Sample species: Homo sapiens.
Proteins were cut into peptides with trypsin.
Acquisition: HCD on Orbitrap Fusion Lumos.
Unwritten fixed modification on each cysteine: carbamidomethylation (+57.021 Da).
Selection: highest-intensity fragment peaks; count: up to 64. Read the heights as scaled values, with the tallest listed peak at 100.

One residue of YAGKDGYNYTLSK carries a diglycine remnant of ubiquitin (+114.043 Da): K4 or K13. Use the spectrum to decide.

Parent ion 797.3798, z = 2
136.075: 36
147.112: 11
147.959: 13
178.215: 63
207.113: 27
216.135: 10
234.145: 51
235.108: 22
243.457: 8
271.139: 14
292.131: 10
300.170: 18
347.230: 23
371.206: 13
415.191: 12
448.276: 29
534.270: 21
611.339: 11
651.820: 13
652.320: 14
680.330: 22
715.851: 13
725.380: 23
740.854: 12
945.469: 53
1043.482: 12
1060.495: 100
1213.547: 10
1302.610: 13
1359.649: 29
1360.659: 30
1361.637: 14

The site turns out to be K4: YAGK[GG]DGYNYTLSK. The ion evidence from y2 at 234.145, y8 at 945.469 and y9 at 1060.495 matches a modified K4 and not a modification on K13.

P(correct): 0.99
Assigned peaks:
136.075: imm Y
147.112: y1
207.113: a2
216.135: y2-18
234.145: y2
235.108: b2
292.131: b3
347.230: y3
371.206: AGK[GG] internal
415.191: GK[GG]D internal
448.276: y4
534.270: b4
611.339: y5
651.820: y10^2
652.320: y10^2 isotope
680.330: y11^2
715.851: y12^2
725.380: y6
945.469: y8
1043.482: y9-17
1060.495: y9
1359.649: y11
1360.659: y11 isotope